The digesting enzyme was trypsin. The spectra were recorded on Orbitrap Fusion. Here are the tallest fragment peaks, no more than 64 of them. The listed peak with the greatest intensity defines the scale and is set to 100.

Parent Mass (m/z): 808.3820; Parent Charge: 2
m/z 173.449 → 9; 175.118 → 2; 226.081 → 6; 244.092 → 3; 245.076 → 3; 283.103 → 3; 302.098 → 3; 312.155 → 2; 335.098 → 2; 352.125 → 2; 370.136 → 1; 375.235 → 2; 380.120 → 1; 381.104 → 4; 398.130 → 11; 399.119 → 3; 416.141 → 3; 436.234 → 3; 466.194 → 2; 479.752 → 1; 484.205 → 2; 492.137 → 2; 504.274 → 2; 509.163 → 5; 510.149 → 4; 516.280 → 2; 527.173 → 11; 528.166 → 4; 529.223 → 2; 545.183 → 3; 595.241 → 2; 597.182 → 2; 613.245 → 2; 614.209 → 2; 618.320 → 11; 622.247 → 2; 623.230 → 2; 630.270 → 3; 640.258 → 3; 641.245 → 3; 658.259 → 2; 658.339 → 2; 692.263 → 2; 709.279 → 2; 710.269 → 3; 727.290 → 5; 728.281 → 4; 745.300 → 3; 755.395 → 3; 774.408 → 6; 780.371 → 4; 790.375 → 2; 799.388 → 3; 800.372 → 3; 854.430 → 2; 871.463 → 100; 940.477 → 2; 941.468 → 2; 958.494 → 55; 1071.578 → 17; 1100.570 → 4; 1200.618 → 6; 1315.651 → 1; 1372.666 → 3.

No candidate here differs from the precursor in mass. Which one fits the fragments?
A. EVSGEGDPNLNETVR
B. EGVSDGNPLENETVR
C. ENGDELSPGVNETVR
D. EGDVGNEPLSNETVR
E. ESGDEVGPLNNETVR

C. Ion types: b and y; matched: 4 for A, 4 for B, 18 for C, 5 for D and 4 for E.

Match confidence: firm, 99%
Fragment assignments: {"175.118": "y1+", "226.081": "b2-H2O+", "244.092": "b2+", "245.076": "internal DE", "283.103": "b3-H2O+", "302.098": "internal GDE", "375.235": "y3+", "398.130": "b4-H2O+", "399.119": "b4-NH3+", "416.141": "b4+", "436.234": "y8++", "479.752": "y9++", "504.274": "y4+", "527.173": "b5-H2O+", "545.183": "b5+", "618.320": "y5+", "630.270": "a6+", "640.258": "b6-H2O+", "641.245": "b6-NH3+", "658.259": "b6+", "727.290": "b7-H2O+", "745.300": "b7+", "774.408": "y7+", "854.430": "y8-NH3+", "871.463": "y8+", "940.477": "y9-H2O+", "941.468": "y9-NH3+", "958.494": "y9+", "1071.578": "y10+", "1200.618": "y11+", "1315.651": "y12+", "1372.666": "y13+"}